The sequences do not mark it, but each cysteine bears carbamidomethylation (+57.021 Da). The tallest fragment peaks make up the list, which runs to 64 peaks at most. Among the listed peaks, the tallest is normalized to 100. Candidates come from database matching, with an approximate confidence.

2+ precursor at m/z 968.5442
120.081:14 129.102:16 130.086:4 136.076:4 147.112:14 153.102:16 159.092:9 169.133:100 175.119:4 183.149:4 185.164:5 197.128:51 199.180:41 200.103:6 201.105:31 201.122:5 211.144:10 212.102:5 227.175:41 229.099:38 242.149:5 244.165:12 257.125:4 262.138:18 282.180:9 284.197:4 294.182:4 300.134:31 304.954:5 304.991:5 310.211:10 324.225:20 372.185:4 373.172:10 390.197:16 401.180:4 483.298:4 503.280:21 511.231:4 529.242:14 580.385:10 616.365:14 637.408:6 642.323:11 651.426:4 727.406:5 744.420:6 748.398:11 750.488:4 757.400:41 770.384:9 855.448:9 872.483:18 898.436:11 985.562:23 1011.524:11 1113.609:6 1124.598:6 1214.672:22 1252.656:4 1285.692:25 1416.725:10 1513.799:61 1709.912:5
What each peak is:
147.112,y(1)
262.138,y(2)
390.197,y(3)
503.280,y(4)
616.365,y(5)
744.420,y(6)
872.483,y(7)
985.562,y(8)
1113.609,y(9)
1214.672,y(10)
1285.692,y(11)
1416.725,y(12)
1513.799,y(13)
757.400,y(13)++
1709.912,y(15)
227.175,b(2)
324.225,b(3)
129.102,y(1)-H2O
130.086,y(1)-NH3
372.185,y(3)-H2O
373.172,y(3)-NH3
727.406,y(6)-NH3
855.448,y(7)-NH3
748.398,y(13)-H2O++
199.180,a(2)
169.133,internal-PV-CO
183.149,internal-IP-CO
197.128,internal-PV
201.105,internal-PM-CO
211.144,internal-IP
229.099,internal-PM
242.149,internal-QI
257.125,internal-QQ
294.182,internal-PVP
300.134,internal-PMA
310.211,internal-IPV
529.242,internal-PMATQ
642.323,internal-PMATQI
What it could be:
1. LIPVPMATQIQQLLQDK | 0.99
Modified residues: none | Monoisotopic mass: 1935.0863 Da | Precursor mass error: -6.4 ppm | Intensity explained: 81% | Precursor neutral mass: 1935.074 Da | Order not fixed by the main ion series: none

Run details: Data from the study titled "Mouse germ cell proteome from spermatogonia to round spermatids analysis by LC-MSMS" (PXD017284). Biological source: Mus musculus. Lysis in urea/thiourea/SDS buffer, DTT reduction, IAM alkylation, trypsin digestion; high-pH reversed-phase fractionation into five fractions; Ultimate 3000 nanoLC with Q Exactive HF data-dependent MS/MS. Recorded for this sample: material: male germ cells; fraction: fraction 5. Protease for the digest: trypsin. Fragmentation: HCD; instrument: Q Exactive HF.